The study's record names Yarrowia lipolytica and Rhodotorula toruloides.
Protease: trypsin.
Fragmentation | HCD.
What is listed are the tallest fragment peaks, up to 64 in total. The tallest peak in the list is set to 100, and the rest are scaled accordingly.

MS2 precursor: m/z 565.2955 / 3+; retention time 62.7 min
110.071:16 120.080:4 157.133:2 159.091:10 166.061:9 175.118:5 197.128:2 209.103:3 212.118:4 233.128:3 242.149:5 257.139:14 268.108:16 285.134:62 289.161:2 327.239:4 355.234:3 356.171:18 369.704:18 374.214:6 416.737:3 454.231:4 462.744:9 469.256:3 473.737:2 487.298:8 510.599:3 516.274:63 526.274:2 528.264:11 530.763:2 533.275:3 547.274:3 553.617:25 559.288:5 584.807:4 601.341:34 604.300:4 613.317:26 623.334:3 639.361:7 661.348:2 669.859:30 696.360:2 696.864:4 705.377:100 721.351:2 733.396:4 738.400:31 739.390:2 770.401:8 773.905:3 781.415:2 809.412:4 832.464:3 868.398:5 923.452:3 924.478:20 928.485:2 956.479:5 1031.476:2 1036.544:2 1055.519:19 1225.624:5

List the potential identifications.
{"FHALGIMWHNLAQR": 0.99}

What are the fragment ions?
110.071 [imm. H]; 120.080 [imm. F]; 159.091 [imm. W]; 175.118 [y1]; 209.103 [int. HA]; 242.149 [int. ALG]; 257.139 [a2]; 285.134 [b2]; 355.234 [int. ALGI]; 356.171 [b3]; 369.704 [y6++]; 374.214 [y3]; 454.231 [y7-NH3++]; 462.744 [y7++]; 469.256 [b4]; 487.298 [y4]; 516.274 [y13+++]; 526.274 [b5]; 528.264 [y8++]; 547.274 [b9++]; 559.288 [precursor-H2O+++]; 584.807 [y9++]; 601.341 [y5]; 604.300 [b10++]; 613.317 [y10++]; 639.361 [b6]; 661.348 [y11-NH3++]; 669.859 [y11++]; 696.360 [b12++]; 696.864 [y12-NH3++]; 705.377 [y12++]; 738.400 [y6]; 770.401 [b7]; 773.905 [y13++]; 924.478 [y7]; 928.485 [a8]; 956.479 [b8]; 1055.519 [y8]; 1225.624 [y10]